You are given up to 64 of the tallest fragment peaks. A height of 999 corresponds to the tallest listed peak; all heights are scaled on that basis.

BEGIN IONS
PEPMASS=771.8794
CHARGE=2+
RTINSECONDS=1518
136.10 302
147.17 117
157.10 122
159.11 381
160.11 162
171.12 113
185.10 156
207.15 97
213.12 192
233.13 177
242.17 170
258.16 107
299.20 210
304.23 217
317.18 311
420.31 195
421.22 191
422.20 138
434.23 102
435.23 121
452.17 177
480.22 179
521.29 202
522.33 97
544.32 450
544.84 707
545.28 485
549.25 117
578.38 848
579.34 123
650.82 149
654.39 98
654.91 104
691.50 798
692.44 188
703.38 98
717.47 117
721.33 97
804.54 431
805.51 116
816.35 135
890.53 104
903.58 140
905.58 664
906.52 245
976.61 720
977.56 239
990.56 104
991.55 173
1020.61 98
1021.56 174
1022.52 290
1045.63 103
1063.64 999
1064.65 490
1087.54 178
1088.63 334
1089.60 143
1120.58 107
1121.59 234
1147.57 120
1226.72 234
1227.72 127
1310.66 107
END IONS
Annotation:
ion	m/z
y1 +K	147.17
y3 +C[Carbamidomethyl]I	420.31
y4 +T	521.29
y5 +G	578.38
y6 +I	691.50
y7 +I	804.54
y8 +T	905.58
y9 +A	976.61
y10 +S	1063.64
y11 +Y	1226.72
b4	317.18
b5 +Y	480.22
b11	1022.52
y2-H2O	242.17
y10-H2O	1045.63
b4-H2O	299.20
b6-H2O	549.25
b8-H2O	721.33
a5	452.17
imm. Y	136.10
y5 isotope	579.34
y6 isotope	692.44
y7 isotope	805.51
y8 isotope	906.52
y9 isotope	977.56
y10 isotope	1064.65
y11 isotope	1227.72
Likeliest peptide: GGSDYSATIIGTC[Carbamidomethyl]IK (confidence 99%)
Elemental formula: C65H107N17O24S
Calculated mass: 1541.7396 Da
Bonds covered: 10 of 14
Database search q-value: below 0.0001

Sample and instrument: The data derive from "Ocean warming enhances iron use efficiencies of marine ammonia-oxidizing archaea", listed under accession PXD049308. Species: Nitrosopumilus maritimus SCM1. The study asks how growth temperature and iron availability interact to shape iron requirements and iron use efficiency in the marine ammonia-oxidizing archaeon Nitrosopumilus maritimus SCM1. Cultures were grown at 23, 27 and 32 °C under low-iron (250 nM) and high-iron (1.25 µM) conditions, and whole-cell proteomes were compared. Sample details: strain: SCM1; material: whole cells; medium: trace metal clean medium with 1 mM ammonia. The digest was prepared with trypsin. For these measurements the instrument was Orbitrap Fusion. MS2 resolution: low (0.5 m/z tolerance).